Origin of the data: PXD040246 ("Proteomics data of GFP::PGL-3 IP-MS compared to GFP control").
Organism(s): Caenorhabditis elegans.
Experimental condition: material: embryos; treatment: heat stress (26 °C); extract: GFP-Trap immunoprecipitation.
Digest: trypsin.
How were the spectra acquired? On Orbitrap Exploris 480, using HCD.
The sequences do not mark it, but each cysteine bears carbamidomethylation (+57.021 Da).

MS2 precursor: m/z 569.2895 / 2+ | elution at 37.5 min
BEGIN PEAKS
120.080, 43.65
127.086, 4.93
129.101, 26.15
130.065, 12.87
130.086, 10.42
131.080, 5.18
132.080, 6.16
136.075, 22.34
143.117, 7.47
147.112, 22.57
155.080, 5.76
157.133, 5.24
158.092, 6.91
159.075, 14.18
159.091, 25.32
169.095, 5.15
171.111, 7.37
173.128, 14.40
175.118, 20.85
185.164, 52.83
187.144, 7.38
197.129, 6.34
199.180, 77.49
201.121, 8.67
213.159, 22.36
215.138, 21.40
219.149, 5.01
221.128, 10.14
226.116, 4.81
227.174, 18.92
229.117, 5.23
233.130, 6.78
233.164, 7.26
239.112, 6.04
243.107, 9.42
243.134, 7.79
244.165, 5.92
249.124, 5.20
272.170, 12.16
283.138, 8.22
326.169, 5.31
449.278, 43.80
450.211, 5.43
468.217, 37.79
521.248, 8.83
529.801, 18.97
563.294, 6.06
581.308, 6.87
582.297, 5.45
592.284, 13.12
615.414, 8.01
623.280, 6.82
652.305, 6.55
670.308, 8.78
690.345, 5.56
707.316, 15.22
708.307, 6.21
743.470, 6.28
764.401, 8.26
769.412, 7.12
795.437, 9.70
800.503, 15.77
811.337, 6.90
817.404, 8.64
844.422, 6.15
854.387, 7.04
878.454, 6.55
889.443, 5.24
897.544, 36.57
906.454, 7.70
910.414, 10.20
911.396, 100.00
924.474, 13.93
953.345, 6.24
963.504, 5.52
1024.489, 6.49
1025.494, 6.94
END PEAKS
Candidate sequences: {"IIGFDASCVR": "confident"}
Modified residues: only the fixed ones; Precursor mass error: -0.3 ppm; Bonds covered: 7 of 9; Protein: ATP-dependent DNA helicase PIF1 (pif-1, G5EFV7); Location: 631-640; Organism: Caenorhabditis elegans; Precursor neutral mass: 1136.564 Da; Order not fixed by the main ion series: S7-V9
Ions assigned:
ion	m/z
imm F	120.080
y1-NH3	158.092
y1	175.118
a2	199.180
b2	227.174
y4	521.248
y5	592.284
y6	707.316
y7	854.387
y8	911.396
y9	1024.489
y9+i	1025.494